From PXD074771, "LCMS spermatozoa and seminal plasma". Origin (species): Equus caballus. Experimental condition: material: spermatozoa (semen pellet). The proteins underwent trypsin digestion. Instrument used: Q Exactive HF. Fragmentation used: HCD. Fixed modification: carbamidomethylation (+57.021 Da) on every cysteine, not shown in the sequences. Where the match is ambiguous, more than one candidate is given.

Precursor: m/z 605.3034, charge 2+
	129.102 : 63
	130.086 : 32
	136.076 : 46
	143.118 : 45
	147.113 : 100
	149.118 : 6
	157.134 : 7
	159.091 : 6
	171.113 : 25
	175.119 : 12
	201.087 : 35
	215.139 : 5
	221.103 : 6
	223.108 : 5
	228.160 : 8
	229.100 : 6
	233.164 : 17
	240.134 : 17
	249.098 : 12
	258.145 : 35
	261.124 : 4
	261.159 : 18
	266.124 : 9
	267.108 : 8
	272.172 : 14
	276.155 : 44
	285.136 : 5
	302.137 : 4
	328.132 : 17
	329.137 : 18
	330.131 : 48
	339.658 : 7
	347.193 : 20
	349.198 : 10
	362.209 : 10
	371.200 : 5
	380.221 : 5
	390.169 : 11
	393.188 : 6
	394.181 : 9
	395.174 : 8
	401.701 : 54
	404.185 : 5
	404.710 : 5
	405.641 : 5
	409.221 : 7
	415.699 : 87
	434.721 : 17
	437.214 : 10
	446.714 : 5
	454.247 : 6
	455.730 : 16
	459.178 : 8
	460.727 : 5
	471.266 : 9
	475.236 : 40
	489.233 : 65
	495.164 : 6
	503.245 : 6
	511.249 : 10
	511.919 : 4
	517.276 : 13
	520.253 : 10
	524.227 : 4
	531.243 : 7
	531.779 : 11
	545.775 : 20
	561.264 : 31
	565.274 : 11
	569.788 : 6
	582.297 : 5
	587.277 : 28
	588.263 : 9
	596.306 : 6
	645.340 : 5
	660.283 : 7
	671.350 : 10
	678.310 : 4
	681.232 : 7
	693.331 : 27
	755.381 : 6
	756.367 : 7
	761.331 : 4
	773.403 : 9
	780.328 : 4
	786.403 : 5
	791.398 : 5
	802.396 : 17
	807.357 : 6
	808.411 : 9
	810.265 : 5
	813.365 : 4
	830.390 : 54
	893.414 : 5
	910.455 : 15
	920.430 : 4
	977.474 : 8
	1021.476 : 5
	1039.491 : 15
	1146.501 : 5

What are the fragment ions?
| m/z | ion |
|---|---|
| 380.221 | y3 +FLT |
| 517.276 | y4 +H |
| 645.340 | y5 +Q |
| 773.403 | y6 +Q |
| 910.455 | y7 +H |
| 455.730 | y7++ |
| 1039.491 | y8 +E |
| 520.253 | y8++ |
| 569.788 | y9++ +V |
| 171.113 | b2 +AV |
| 437.214 | b4 +EH |
| 565.274 | b5 +Q |
| 693.331 | b6 +Q |
| 830.390 | b7 +H |
| 415.699 | b7++ |
| 489.233 | b8++ +F |
| 545.775 | b9++ +L |
| 215.139 | y2-H2O |
| 362.209 | y3-H2O |
| 755.381 | y6-H2O |
| 756.367 | y6-NH3 |
| 1021.476 | y8-H2O |
| 511.249 | y8-H2O++ |
| 813.365 | b7-NH3 |
| 143.118 | a2 |
| 409.221 | a4 |
| 802.396 | a7 |
| 596.306 | precursor-H2O++ |
| 394.181 | int HQQ |
| 531.243 | int HQQH |

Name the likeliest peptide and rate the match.
AVEHQQHFLT
Confidence: high, 99%

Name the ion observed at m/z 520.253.
Ion: y8++. m/z: 520.253. Corresponds to the last 8 residues (EHQQHFLT), charge 2+.

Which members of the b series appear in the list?
b2, b4, b5, b6, b7, b8 and b9.